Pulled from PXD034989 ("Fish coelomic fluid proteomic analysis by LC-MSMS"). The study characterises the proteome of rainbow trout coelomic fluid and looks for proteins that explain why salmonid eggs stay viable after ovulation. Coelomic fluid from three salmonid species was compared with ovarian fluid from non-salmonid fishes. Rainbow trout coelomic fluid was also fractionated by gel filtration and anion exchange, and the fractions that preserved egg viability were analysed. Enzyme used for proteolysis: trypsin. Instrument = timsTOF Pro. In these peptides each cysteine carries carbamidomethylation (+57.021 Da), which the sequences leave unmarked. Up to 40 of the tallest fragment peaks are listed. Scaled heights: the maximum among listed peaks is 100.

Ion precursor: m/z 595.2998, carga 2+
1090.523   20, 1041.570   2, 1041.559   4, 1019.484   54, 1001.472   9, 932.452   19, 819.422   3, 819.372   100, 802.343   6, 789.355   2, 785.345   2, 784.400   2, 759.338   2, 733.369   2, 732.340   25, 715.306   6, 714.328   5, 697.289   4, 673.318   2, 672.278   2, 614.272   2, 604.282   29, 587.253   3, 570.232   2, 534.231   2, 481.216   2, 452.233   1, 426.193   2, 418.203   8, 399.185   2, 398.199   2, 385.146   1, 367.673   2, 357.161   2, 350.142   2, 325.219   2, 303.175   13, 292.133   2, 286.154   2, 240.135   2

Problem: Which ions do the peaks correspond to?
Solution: 303.18 y2 | 418.20 y3 | 604.28 y4 | 732.34 y5 | 819.37 y6 | 932.45 y7 | 1019.48 y8 | 1090.52 y9 | 587.25 y4-NH3 | 714.33 y5-H2O | 715.31 y5-NH3 | 802.34 y6-NH3 | 1001.47 y8-H2O | 240.14 b3-H2O

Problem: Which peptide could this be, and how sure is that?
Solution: VASLSQWDQR
Assignment confidence: very high

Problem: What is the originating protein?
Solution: Venom prothrombin activator porpharin-D-like (A0A8C1KLK9, Cyprinus carpio), residues 179 to 188; number of other genes with the same peptide: 2.